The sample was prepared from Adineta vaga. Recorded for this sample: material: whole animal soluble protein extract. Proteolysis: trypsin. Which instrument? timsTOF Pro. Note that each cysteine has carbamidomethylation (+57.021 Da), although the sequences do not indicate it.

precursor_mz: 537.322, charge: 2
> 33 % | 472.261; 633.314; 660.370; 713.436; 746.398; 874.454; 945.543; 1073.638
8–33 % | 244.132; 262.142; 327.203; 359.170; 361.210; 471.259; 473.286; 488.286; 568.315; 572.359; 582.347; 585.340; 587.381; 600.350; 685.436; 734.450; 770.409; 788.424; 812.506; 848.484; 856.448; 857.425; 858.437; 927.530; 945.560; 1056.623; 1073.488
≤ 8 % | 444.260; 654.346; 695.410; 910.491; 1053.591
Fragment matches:
244.132	b4++
262.142	y2+
359.170	PNF internal
361.210	y3+
488.286	NFLI internal
572.359	a5+
582.347	b5-H2O+
585.340	PNFLI internal
587.381	y5+
600.350	b5+
695.410	b6-H2O+
713.436	b6+
734.450	y6+
812.506	b7+
848.484	y7+
910.491	b8-NH3+
927.530	b8+
945.543	y8+
1073.638	precursor+
Likeliest peptide: KPNFLIVDK
How sure: 0.99
Elemental formula: C51H84N12O13
Neutral mass: 1072.629 Da
Order not shown by the fragments: none